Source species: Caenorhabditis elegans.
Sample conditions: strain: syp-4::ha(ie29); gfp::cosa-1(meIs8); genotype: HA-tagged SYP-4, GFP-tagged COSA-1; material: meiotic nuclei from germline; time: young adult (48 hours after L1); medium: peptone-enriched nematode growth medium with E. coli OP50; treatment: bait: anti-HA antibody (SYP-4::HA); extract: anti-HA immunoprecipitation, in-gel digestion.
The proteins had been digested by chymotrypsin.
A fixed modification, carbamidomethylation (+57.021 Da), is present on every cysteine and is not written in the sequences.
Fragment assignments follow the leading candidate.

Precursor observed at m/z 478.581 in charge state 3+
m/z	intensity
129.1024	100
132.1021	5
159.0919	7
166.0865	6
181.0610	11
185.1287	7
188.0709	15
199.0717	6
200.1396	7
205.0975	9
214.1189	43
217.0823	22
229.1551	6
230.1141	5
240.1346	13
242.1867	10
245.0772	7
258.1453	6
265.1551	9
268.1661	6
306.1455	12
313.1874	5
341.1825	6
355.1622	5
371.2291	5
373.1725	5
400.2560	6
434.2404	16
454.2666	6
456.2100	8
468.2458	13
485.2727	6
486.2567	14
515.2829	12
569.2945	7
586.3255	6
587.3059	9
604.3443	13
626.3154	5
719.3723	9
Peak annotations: [(217.0823, "a2"), (434.2404, "y3"), (486.2567, "b4"), (604.3443, "y5"), (468.2458, "b4-H2O"), (306.1455, "y2"), (205.0975, "y1"), (587.3059, "b5"), (719.3723, "y6"), (159.0919, "imm. W"), (569.2945, "b5-H2O"), (245.0772, "b2"), (400.2560, "int GLKT"), (355.1622, "b3-H2O"), (373.1725, "b3"), (371.2291, "int EKL")]
Candidate: DEKLTQDGLKTW
Certainty: 99%
Next best: none
Modifications: none; Elemental formula: C63H100N16O22; Calculated monoisotopic mass: 1432.7198 Da; Intensity explained: 34%; Cleavages seen: 9 of 11; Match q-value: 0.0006; From protein: Protein disulfide-isomerase 2 (pdi-2, Q17770); Position in protein: 213-224; Protein's organism: Caenorhabditis elegans; Precursor neutral mass: 1432.721 Da